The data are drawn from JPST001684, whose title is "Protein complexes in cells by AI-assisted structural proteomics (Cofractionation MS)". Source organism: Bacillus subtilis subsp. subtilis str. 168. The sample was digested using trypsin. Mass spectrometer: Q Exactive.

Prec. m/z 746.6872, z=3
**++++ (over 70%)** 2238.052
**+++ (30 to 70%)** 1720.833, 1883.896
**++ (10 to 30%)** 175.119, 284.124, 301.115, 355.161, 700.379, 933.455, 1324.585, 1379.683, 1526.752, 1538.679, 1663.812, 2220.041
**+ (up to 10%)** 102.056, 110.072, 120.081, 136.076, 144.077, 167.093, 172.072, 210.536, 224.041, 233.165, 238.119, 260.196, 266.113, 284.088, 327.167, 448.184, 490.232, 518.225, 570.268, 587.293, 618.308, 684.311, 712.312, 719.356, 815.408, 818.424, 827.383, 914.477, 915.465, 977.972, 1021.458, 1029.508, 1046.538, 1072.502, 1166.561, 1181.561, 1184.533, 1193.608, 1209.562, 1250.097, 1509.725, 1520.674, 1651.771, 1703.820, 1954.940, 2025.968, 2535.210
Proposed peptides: {"[-17.0265]-QTAAYGHFGRHDVDLPWER": "high"}
Elemental formula: C101H140N30O29 | Calculated mass: 2237.0402 Da | Mass error: -0.2 ppm | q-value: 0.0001 | Species: Bacillus subtilis | Neutral mass: 2237.040 Da | Residues whose order the peaks leave open: Q1-T2, G9-R10, P16-E18
Fragment annotation: y1 = 175.119, y4 = 587.293, y5 = 700.379, y6 = 815.408, y7 = 914.477, y8 = 1029.508, y9 = 1166.561, y11 = 1379.683, y12 = 1526.752, y13 = 1663.812, y14 = 1720.833, y15 = 1883.896, y16 = 1954.940, y16^2 = 977.972, y17 = 2025.968, b3 = 284.124, b4 = 355.161, b5 = 518.225, b7 = 712.312, b10 = 1072.502, b11 = 1209.562, b12 = 1324.585, b14 = 1538.679, b15 = 1651.771, y4-NH3 = 570.268, y12-NH3 = 1509.725, y14-NH3 = 1703.820, y15-H2O^2 = 933.455, b3-H2O = 266.113, b14-H2O = 1520.674, a4 = 327.167, a5 = 490.232, a7 = 684.311, a11 = 1181.561, precursor = 2238.052, E immonium = 102.056, H immonium = 110.072, F immonium = 120.081, Y immonium = 136.076